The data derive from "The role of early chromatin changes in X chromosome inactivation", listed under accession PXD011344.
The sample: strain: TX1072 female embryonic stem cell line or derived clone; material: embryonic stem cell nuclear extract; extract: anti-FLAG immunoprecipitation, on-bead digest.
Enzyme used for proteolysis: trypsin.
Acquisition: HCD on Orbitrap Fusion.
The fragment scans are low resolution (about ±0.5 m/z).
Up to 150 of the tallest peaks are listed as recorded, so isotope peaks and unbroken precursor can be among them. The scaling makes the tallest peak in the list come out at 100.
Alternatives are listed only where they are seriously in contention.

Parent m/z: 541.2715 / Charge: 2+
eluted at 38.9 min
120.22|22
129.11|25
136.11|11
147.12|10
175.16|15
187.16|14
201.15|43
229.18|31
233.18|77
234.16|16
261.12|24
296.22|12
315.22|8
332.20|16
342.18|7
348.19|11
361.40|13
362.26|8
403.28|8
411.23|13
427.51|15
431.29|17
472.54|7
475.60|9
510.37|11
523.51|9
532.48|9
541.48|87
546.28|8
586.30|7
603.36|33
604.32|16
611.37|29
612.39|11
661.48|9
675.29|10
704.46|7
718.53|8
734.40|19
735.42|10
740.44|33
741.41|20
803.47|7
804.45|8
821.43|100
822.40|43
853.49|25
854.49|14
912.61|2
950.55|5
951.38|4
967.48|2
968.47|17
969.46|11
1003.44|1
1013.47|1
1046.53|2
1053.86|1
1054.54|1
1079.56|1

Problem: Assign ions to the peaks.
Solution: y8 at 821.43 | a2 at 233.18 | y2-17 at 201.15 | y8 M+1 at 822.40 | y6 at 603.36 | y1-18 at 129.11 | b2 at 261.12 | imm. F at 120.22 | y7 at 734.40 | y4 at 431.29 | y9 at 968.47 | y6 M+1 at 604.32 | y3 at 332.20 | y8^2+ at 411.23 | y9 M+1 at 969.46 | b3 at 348.19 | y1 at 147.12 | y7 M+1 at 735.42 | parent-18^2+ at 532.48 | y3-17 at 315.22 | y8-17 at 804.45 | y5 at 546.28 | y8-18 at 803.47 | y6-17 at 586.30 | y9-18 at 950.55

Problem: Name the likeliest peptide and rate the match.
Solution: LFSMGDVNAK
How sure: very strong, 99%

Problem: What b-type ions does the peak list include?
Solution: b2 and b3.